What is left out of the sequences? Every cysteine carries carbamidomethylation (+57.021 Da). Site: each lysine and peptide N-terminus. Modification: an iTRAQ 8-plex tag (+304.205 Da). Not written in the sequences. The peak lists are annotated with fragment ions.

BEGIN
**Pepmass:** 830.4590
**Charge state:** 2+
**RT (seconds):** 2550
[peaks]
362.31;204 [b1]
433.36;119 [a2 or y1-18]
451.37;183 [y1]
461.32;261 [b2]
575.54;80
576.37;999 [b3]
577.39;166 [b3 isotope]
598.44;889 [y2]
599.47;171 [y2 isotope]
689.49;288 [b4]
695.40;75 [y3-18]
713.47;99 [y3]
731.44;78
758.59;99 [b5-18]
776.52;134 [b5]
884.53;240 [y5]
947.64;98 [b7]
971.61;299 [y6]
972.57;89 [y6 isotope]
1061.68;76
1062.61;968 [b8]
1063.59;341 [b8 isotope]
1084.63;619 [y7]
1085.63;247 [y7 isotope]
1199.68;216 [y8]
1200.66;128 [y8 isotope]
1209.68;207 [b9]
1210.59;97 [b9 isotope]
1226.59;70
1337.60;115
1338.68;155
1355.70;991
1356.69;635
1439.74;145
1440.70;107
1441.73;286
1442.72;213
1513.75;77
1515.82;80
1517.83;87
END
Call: GVDLSGNDFK (confidence 0.99)
Backbone bonds with an ion: 8 of 9
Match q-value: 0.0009
Protein match: Protein flightless-1 homolog (Flii, Q5RKI5)
Stretches of unproven order: G6-N7

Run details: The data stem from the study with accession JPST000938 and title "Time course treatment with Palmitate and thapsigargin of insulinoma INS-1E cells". Sample origin: Rattus rattus. Recorded for this sample: material: INS-1E insulinoma cells; strain: INS-1E. Digest: trypsin. How were the spectra acquired? On LTQ Orbitrap Velos, using CID. The fragment scans are low resolution (about ±0.5 m/z).